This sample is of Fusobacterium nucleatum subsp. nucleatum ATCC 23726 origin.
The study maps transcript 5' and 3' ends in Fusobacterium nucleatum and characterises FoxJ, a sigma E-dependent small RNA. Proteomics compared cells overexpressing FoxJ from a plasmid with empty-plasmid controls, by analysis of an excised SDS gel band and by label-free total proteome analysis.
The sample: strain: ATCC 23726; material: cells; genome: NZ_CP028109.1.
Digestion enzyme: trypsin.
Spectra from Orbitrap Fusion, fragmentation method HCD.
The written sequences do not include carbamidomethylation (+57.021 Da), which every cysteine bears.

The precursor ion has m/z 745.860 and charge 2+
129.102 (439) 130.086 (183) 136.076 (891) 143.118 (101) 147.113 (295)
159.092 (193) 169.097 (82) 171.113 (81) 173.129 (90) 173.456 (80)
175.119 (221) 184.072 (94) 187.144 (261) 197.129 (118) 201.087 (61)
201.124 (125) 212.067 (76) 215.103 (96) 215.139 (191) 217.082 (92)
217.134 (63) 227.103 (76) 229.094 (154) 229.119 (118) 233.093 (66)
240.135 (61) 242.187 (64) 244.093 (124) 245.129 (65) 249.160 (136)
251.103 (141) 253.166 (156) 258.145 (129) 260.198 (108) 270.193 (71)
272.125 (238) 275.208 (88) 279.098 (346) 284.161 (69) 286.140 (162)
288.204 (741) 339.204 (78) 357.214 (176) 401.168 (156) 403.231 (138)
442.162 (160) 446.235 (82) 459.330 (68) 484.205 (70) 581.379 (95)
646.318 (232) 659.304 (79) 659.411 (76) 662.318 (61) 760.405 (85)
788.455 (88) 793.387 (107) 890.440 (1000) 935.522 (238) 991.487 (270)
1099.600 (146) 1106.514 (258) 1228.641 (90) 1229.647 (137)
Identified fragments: 890.440: y8 | 288.204: y2 | 991.487: y9 | 1106.514: y10 | 272.125: b3 | 646.318: y6 | 175.119: y1 | 286.140: int(N[Deamidated]GL) | 401.168: int(N[Deamidated]GLD) | 403.231: y3 | 244.093: int(GAD) | 793.387: y7 | 215.103: b2 | 270.193: y2-18
Rank 1: VN[Deamidated]GLDTPFGADDIR (0.98)
Modified residues: deamidation on N2
Cleavages seen: 10 of 13
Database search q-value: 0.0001
From protein: Citrate lyase subunit beta (citE, D5RB16)
Protein positions: 71-84
Species: Fusobacterium nucleatum
Neutral mass: 1489.705 Da
Stretches of unproven order: V1-N2, G9-D11